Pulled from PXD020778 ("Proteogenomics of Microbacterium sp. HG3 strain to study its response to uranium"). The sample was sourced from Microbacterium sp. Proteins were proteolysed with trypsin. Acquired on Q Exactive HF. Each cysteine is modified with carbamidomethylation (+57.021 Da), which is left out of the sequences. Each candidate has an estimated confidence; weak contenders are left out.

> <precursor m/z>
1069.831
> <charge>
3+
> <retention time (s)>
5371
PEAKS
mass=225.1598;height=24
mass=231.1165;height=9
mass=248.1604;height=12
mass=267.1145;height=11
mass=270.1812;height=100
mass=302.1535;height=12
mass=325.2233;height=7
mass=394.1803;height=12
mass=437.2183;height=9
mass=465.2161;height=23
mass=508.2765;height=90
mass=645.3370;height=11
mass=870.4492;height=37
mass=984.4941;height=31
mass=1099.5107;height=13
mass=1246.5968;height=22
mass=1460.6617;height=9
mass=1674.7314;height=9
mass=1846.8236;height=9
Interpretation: VAVMYLGDFVEHGDVDDVFDNPQHPYTK (0.90)
Modifications: none
Formula: C145H207N35O46S
Calculated mass: 3206.4655 Da
Explained intensity: 87%
Cleavages seen: 10 of 27
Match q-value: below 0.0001
Fragment matches: 248.1604 y2 | 508.2765 y4 | 645.3370 y5 | 870.4492 y7 | 984.4941 y8 | 1099.5107 y9 | 1246.5968 y10 | 1460.6617 y12 | 1846.8236 y16 | 270.1812 b3 | 231.1165 internal VM | 302.1535 internal AVM | 394.1803 internal VMY | 465.2161 internal AVMY